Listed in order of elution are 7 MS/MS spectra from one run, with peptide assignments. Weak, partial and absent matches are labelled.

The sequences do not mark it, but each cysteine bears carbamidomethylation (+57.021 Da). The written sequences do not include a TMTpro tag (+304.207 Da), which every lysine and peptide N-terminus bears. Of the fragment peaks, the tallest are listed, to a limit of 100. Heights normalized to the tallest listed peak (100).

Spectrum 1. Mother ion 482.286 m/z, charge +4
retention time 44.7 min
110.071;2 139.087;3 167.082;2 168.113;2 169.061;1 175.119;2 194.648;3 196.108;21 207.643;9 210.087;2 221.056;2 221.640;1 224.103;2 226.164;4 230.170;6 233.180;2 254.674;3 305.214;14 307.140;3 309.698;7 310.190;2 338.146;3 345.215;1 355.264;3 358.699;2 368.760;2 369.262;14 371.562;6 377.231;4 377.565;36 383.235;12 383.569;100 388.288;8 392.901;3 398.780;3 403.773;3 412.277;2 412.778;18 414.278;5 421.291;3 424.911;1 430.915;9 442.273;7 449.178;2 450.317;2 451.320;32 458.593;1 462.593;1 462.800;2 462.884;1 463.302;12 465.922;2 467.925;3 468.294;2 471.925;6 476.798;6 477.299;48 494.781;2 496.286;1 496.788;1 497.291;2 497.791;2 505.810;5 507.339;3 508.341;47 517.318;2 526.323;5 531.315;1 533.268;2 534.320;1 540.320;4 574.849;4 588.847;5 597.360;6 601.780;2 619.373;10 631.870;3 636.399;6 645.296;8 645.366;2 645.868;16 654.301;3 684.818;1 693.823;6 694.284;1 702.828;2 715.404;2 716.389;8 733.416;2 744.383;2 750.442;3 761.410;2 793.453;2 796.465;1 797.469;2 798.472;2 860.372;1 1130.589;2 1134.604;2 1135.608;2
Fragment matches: none made
Peptide: not identified

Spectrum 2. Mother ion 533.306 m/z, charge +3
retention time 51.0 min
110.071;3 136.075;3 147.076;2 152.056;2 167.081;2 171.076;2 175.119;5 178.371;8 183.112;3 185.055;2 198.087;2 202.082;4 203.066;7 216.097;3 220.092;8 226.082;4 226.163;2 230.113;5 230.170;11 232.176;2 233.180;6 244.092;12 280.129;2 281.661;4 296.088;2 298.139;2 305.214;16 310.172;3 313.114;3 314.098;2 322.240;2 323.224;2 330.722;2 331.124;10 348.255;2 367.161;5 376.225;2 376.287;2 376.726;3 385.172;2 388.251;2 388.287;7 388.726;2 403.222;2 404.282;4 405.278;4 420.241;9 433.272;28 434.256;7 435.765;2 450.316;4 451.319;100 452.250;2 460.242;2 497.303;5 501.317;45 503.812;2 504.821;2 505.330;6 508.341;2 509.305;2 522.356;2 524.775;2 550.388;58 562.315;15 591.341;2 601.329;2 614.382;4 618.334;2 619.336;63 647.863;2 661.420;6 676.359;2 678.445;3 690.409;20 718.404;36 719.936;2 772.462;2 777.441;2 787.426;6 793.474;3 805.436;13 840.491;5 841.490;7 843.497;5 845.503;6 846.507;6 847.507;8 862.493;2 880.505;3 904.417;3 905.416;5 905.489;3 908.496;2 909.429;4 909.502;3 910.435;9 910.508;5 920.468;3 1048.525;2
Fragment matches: {"y1+": 451.319, "y1++": 226.163, "y2+": 550.388, "y3+": 678.445, "y4+": 793.474, "y5+": 880.505, "b1+": 433.272, "b2+": 562.315, "b3+": 619.336, "b4+": 718.404, "b5+": 805.436, "b6+": 920.468, "b7+": 1048.525, "y3-NH3+": 661.420, "y4-NH3++": 388.726, "y5-H2O+": 862.493, "b3-H2O+": 601.329, "b5-H2O+": 787.426, "a1+": 405.278, "a3+": 591.341, "a4+": 690.409, "a5+": 777.441, "internal SN[Deamidated]-H2O": 185.055, "internal SN[Deamidated]": 203.066, "internal N[Deamidated]Q-CO": 216.097, "internal N[Deamidated]Q": 244.092, "internal SN[Deamidated]Q-H2O": 313.114, "internal SN[Deamidated]Q": 331.124, "cleaved tag": 305.214}
Peptide: QEGVSN[Deamidated]QVK [secure]

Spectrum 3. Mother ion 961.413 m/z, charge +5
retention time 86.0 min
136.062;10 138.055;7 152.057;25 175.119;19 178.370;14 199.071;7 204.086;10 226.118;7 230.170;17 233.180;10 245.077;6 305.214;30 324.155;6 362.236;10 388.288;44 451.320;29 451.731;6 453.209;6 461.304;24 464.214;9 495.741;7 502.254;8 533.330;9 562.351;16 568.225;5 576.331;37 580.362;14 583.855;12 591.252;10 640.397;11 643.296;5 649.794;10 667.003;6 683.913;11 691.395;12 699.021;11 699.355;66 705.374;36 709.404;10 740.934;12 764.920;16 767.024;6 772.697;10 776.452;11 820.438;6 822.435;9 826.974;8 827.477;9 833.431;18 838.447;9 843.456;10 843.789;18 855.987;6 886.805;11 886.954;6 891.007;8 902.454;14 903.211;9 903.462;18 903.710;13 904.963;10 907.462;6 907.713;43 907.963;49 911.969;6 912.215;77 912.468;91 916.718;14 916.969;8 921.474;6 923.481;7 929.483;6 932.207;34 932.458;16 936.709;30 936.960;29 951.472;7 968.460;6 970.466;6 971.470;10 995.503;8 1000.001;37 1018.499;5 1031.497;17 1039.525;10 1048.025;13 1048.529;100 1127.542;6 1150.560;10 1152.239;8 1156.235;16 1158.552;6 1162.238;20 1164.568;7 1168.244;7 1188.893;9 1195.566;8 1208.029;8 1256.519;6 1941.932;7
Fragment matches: {"y1+": 451.320, "y2+": 580.362, "y3+": 709.404, "y4+": 838.447, "y7++": 764.920, "y8++": 822.435, "y9++": 886.954, "y10++": 951.472, "y11++": 1000.001, "y11+++": 667.003, "y12++": 1048.529, "y12+++": 699.355, "y13+++": 843.456, "y15+++": 929.483, "b1+": 362.236, "b2+": 461.304, "b3+": 576.331, "b4+": 705.374, "b5+": 833.431, "y2-H2O+": 562.351, "y3-H2O+": 691.395, "y4-H2O+": 820.438, "y12-H2O++": 1039.525, "b6-H3PO4+": 902.454, "b7-H3PO4+": 1031.497, "internal PPE": 324.155, "internal PPEED": 568.225, "cleaved tag": 305.214, "y13+++ isotope": 843.789}
Peptide: GVDEQS[Phospho]ES[Phospho]S[Phospho]EES[Phospho]EEEKPPEEDKEEEEEK [secure]

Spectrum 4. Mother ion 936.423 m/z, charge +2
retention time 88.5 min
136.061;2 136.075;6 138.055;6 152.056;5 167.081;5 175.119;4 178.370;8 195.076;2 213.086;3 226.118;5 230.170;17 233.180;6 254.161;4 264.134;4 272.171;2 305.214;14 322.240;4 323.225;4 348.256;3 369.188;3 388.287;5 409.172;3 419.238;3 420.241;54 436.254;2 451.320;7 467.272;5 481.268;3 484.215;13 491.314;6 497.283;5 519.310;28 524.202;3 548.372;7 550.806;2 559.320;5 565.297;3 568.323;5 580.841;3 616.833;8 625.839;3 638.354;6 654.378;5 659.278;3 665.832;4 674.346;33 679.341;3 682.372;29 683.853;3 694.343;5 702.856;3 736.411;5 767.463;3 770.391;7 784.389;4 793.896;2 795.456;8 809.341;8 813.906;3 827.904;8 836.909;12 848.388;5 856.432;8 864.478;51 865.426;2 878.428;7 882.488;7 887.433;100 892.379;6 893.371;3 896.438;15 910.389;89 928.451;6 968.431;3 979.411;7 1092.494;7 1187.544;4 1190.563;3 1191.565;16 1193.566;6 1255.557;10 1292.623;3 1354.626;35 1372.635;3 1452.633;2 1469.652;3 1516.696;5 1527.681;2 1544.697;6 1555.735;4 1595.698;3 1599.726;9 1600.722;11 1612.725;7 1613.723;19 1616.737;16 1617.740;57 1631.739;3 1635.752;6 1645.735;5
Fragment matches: {"y8+": 910.389, "b1+": 420.241, "b2+": 519.310, "b3+": 682.372, "b4+": 795.456, "y4-H2O+": 409.172, "y5-H2O+": 524.202, "y8-H2O+": 892.379, "y8-NH3+": 893.371, "y9-H3PO4+": 979.411, "y10-H3PO4+": 1092.494, "y11-H3PO4+": 1255.557, "y12-H3PO4+": 1354.626, "b5-H3PO4+": 864.478, "b7-H3PO4++": 559.320, "b8-H3PO4++": 616.833, "b9-H3PO4++": 674.346, "b10-H3PO4++": 702.856, "b11-H3PO4++": 784.389, "b12-H3PO4++": 827.904, "a2+": 491.314, "a3+": 654.378, "a4+": 767.463, "precursor-H3PO4++": 887.433, "internal PR": 254.161, "internal PRD": 369.188, "internal PRDD": 484.215, "imm Y": 136.075, "cleaved tag": 305.214}
Peptide: DVYLS[Phospho]PRDDGYST [secure]

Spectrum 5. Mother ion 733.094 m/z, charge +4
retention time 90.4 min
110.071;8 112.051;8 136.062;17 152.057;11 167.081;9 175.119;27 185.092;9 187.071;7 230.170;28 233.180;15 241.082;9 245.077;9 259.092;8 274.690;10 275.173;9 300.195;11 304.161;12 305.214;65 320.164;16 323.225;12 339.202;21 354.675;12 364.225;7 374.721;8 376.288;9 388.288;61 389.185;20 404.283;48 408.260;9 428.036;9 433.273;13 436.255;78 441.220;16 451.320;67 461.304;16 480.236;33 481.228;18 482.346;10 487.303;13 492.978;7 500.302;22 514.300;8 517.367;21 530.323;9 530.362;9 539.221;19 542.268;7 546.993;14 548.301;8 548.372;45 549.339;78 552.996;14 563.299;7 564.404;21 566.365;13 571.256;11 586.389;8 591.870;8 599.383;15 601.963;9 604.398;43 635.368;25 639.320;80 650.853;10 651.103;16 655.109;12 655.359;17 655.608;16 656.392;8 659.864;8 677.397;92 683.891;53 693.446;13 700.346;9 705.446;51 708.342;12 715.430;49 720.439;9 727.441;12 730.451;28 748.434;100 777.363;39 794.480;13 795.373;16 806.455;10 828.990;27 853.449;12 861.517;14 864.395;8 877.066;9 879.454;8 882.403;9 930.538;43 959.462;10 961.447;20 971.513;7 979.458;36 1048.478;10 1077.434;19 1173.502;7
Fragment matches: {"y1+": 175.119, "y2+": 304.161, "y3+": 441.220, "y4+": 542.268, "y5+": 639.320, "y5++": 320.164, "y9+": 1077.434, "y9++": 539.221, "b1+": 436.255, "b2+": 549.339, "b3+": 677.397, "b4+": 748.434, "b5+": 861.517, "y6-H3PO4+": 708.342, "y6-H3PO4++": 354.675, "y7-H3PO4+": 795.373, "y8-H3PO4+": 882.403, "y9-H3PO4+": 979.458, "b6-H3PO4+": 930.538, "b8-H3PO4++": 730.451, "b9-H3PO4++": 794.480, "a1+": 408.260, "a4+": 720.439, "imm H": 110.071, "cleaved tag": 305.214}
Peptide: MLQAIS[Phospho]PKQS[Phospho]PSSS[Phospho]PTHER [secure]

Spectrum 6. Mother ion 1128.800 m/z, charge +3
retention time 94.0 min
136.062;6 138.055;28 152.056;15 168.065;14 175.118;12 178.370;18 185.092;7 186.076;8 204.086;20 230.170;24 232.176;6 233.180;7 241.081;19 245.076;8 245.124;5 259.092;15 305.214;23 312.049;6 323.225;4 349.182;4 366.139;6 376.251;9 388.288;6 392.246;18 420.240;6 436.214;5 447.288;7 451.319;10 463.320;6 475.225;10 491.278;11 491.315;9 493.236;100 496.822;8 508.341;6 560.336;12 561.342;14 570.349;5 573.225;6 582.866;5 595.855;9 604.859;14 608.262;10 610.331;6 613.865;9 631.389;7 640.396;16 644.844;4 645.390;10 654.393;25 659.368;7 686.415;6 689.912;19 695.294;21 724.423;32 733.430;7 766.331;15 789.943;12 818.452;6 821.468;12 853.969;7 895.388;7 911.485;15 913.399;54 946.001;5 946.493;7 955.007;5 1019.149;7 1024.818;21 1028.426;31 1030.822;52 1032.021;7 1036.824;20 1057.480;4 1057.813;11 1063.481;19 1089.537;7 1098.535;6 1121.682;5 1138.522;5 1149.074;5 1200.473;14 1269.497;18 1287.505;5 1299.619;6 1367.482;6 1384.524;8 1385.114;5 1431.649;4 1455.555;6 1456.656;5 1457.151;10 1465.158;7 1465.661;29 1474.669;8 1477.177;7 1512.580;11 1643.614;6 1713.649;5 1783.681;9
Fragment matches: {"y1+": 175.118, "y3+": 349.182, "y4+": 436.214, "y5+": 493.236, "y6+": 608.262, "y7+": 695.294, "y8+": 766.331, "y9+": 913.399, "y10+": 1028.426, "y12+": 1200.473, "y13+": 1367.482, "b1+": 392.246, "b2+": 491.315, "b5++": 610.331, "y2-NH3+": 245.124, "y5-H2O+": 475.225, "y9-H2O+": 895.388, "y13-H3PO4+": 1269.497, "y14-H3PO4+": 1384.524, "y15-H3PO4+": 1455.555, "y16-H3PO4+": 1512.580, "y17-H3PO4+": 1643.614, "b3-H3PO4+": 560.336, "b4-H3PO4++": 496.822, "b5-H3PO4+": 1121.682, "b5-H3PO4++": 561.342, "b6-H3PO4++": 604.859, "b6-H2O++": 644.844, "b7-H3PO4++": 654.393, "b8-H3PO4++": 689.912, "a2+": 463.320, "cleaved tag": 305.214}
Peptide: SVS[Phospho]KESVAS[Phospho]MGADS[Phospho]GDDFASDGSSSR [secure]

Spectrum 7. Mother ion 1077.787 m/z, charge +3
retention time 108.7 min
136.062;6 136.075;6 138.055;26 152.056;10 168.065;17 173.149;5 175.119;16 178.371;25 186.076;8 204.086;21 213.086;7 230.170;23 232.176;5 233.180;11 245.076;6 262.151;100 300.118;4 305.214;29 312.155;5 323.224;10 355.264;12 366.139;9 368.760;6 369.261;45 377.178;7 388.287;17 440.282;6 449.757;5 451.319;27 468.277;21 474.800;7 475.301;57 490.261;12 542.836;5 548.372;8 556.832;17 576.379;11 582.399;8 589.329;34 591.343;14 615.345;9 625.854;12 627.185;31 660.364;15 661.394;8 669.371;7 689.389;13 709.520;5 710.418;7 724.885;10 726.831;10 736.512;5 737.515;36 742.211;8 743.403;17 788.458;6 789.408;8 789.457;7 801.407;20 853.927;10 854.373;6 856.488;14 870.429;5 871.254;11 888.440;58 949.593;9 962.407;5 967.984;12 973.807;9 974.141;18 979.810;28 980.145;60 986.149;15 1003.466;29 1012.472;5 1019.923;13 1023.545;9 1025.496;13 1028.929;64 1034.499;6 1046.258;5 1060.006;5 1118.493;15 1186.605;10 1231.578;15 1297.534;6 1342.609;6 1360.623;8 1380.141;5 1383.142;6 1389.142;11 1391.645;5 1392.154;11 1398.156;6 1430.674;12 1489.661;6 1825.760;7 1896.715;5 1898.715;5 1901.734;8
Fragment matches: {"y1+": 175.119, "y2+": 262.151, "y3+": 377.178, "y4+": 490.261, "y5+": 589.329, "y7+": 801.407, "y8+": 888.440, "y9+": 1003.466, "y10+": 1118.493, "y11+": 1231.578, "y12+": 1360.623, "y13+": 1489.661, "b1+": 737.515, "b1++": 369.261, "b3+": 949.593, "b3++": 475.301, "b4++": 556.832, "y8-H2O+": 870.429, "y12-H2O+": 1342.609, "b5-H3PO4++": 591.343, "a1+": 709.520, "internal DSP": 300.118, "internal PDV": 312.155, "imm Y": 136.075, "cleaved tag": 305.214}
Peptide: KPDYS[Phospho]S[Phospho]S[Phospho]EEELDDSPDVLDSR [secure]

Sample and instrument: Material from Mus musculus was analysed. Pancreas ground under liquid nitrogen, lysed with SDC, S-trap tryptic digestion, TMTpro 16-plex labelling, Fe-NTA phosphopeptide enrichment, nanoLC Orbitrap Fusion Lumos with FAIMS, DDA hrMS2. Experimental condition: material: pancreas tissue; extract: phosphopeptide enrichment (Fe-NTA). Protein digestion was performed with trypsin. Fragmentation by HCD; spectra measured on Orbitrap Fusion Lumos.